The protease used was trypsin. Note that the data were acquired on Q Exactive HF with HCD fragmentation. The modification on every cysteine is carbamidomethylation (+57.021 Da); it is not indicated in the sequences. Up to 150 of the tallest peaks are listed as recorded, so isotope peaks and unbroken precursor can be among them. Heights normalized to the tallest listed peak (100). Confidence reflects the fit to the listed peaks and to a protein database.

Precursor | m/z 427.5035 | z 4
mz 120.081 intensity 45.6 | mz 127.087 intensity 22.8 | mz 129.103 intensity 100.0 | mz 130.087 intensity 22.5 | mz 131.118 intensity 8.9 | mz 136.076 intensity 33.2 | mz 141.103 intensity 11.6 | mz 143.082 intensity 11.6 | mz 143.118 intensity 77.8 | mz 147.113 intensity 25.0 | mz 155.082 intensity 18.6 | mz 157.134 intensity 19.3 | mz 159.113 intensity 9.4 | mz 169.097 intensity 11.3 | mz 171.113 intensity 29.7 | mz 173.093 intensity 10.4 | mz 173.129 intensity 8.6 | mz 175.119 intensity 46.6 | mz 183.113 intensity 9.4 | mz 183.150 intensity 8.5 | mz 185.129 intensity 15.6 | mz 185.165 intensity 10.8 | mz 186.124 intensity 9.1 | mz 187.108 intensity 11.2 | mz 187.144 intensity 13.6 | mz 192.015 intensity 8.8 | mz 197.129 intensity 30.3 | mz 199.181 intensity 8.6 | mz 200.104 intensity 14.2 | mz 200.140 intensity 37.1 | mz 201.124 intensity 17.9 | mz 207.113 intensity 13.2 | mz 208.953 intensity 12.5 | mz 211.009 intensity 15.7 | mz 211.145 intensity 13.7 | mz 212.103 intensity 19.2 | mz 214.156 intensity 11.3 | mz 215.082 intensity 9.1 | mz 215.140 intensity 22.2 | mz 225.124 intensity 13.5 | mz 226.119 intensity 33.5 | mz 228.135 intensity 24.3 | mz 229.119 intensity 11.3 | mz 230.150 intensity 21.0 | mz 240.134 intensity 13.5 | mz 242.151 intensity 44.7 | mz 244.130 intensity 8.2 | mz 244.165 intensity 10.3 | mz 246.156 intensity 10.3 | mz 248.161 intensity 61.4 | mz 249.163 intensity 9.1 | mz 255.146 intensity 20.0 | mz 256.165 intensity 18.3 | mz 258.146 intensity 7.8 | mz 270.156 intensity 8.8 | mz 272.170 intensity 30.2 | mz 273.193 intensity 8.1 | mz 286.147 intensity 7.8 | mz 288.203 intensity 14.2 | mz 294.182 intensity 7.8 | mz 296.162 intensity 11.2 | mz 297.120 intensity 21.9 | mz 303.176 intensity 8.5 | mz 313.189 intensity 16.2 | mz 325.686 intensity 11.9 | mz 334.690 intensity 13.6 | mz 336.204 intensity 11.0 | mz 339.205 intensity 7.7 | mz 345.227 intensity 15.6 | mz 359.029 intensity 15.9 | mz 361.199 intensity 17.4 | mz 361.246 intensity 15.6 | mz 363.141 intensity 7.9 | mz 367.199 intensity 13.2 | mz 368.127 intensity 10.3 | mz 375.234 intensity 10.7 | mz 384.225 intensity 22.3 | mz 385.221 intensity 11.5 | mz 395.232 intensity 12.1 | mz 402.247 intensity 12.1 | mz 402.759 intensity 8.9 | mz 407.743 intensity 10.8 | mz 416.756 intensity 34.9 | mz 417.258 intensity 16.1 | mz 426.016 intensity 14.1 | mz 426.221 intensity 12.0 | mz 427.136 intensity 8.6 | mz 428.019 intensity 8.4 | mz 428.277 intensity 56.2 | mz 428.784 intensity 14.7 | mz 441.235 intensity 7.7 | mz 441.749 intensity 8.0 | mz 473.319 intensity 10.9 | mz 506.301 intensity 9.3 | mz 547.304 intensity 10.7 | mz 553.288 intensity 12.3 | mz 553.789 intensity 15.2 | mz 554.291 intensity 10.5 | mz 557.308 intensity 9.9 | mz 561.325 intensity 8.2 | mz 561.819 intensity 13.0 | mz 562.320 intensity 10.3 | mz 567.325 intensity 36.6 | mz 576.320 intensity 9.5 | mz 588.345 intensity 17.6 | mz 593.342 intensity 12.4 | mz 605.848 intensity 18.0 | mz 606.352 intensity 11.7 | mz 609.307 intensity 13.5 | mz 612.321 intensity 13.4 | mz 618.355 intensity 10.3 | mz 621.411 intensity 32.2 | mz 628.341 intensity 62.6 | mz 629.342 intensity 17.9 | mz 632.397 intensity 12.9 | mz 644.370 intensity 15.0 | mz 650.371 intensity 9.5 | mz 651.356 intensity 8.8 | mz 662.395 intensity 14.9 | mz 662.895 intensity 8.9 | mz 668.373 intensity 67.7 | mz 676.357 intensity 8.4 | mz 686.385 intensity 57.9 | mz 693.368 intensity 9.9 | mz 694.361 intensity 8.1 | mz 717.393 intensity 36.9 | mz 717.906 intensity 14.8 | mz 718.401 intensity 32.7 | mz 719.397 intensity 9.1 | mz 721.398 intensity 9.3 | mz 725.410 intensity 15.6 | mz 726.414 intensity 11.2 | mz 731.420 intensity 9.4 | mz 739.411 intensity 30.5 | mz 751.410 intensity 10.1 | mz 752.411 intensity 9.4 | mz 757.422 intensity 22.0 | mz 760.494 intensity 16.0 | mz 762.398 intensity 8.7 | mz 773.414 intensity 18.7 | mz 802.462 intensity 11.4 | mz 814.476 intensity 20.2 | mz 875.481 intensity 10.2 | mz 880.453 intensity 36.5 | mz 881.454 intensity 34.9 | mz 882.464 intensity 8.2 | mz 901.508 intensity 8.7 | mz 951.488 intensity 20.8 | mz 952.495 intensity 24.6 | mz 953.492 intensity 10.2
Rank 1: AALQLAQGGHKTAVITK, 90%
Formula: C75H131N23O22 | Calculated mass: 1705.9839 Da | Error: +0.6 ppm | Matched intensity: 17% | Bonds covered: 10 of 16 | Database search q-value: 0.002 | Measured neutral mass: 1705.985 Da | Residues the ladder does not order: A6-Q7, G8-H10, T12-V14
Peak identities:
y1-H2O+: 129.103
y1-NH3+: 130.087
b2+: 143.082
y1+: 147.113
y2-H2O+: 230.150
y2+: 248.161
y2+ M+1: 249.163
b3+: 256.165
y3+: 361.246
b4-NH3+: 367.199
b4+: 384.225
y10++: 506.301
y11-H2O++: 561.325
y11-NH3++: 561.819
y11-NH3++ M+1: 562.320
y12++: 605.848
y12++ M+1: 606.352
y6+: 632.397
y13++: 662.395
y13++ M+1: 662.895
y14-NH3++: 717.906
y7+: 760.494